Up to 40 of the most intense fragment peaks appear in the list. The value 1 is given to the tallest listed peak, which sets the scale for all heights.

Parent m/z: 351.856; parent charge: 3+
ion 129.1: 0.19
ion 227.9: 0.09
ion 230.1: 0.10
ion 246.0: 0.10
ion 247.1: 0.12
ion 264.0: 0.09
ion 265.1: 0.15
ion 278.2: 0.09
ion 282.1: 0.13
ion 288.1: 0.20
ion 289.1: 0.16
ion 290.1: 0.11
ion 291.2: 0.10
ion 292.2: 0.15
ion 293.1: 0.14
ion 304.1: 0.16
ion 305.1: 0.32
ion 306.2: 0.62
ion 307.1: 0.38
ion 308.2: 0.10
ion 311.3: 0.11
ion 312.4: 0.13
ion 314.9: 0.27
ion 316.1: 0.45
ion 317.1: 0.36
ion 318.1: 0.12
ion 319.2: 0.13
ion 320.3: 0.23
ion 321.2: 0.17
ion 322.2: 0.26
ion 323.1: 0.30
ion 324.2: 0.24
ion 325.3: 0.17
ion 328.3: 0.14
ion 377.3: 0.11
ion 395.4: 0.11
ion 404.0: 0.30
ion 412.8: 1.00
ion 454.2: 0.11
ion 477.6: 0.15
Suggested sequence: TKANGQHAAR, secure
Modified residues: none
Formula: C42H72N18O14
Monoisotopic mass: 1052.5475 Da
Bond coverage: 5 of 9
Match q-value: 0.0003
Precursor neutral mass: 1052.546 Da
Peaks accounted for: 230.1 [b2+]; 246.0 [y2+]; 320.3 [y6++]; 377.3 [y7++]; 412.8 [y8++]; 454.2 [y4+]

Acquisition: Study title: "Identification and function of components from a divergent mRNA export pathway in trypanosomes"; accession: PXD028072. Source organism: Trypanosoma cruzi Dm28c. Recorded for this sample: strain: Dm28c; genotype: wild type. Enzyme: trypsin. Acquisition instrument: LTQ Orbitrap XL ETD. Fragment tolerance: 0.5 m/z.